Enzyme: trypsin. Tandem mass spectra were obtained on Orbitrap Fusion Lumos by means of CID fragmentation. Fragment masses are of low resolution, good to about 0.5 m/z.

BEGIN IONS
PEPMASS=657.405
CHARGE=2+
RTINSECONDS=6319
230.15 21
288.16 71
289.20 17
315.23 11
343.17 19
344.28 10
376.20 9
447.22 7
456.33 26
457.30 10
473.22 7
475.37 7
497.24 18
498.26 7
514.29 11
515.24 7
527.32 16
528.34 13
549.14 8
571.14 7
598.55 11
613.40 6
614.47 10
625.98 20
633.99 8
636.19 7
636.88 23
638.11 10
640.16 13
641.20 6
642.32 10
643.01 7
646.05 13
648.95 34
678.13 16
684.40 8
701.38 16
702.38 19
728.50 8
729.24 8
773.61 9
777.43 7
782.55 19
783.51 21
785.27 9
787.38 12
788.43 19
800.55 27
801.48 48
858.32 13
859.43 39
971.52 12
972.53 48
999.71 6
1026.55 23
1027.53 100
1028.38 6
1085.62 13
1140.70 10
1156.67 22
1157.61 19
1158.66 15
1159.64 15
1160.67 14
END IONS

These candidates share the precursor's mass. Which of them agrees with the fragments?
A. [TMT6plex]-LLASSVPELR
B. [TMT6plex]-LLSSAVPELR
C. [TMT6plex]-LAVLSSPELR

Result: A, [TMT6plex]-LLASSVPELR.

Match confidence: 99%
Ion assignments: [(288.16, "y2"), (315.23, "a1"), (343.17, "b1"), (456.33, "b2"), (457.30, "b2 iso1"), (497.24, "y4-17"), (498.26, "y4-17 iso1"), (514.29, "y4"), (527.32, "b3"), (613.40, "y5"), (614.47, "b4"), (701.38, "b5"), (782.55, "b6-18"), (787.38, "y7"), (800.55, "b6"), (858.32, "y8"), (971.52, "y9"), (1026.55, "b8")]